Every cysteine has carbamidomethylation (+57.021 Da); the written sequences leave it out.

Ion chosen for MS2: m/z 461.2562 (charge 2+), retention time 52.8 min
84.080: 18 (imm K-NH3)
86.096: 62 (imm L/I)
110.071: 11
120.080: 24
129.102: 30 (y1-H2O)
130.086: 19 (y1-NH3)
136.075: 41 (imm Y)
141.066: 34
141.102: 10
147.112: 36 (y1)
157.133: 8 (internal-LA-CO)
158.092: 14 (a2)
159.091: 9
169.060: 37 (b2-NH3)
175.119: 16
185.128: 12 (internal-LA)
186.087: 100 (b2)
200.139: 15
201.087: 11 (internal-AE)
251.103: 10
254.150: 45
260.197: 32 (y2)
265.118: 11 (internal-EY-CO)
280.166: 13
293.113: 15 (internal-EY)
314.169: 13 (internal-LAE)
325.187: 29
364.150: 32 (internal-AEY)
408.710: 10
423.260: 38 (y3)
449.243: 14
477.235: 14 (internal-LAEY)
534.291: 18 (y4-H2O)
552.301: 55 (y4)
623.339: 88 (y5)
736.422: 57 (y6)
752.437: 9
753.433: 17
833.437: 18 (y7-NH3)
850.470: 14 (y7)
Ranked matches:
1. ANLAEYLK 99%
Mods: none
Theoretical neutral mass: 920.4967 Da
Matched intensity: 75%
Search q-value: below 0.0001
Protein: Nucleolar protein 5, putative (TGME49_205510, S8F8S4)
Location: 273-280
Species: Toxoplasma gondii
Measured neutral mass: 920.498 Da
Order taken from the database: none

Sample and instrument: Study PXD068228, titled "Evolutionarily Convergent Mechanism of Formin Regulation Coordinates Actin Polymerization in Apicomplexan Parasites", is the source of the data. Sample source (organism): Toxoplasma gondii ME49. Sample conditions: strain: ME49; extract: in-gel tryptic digest. Digestion enzyme: trypsin. Run on Orbitrap Eclipse.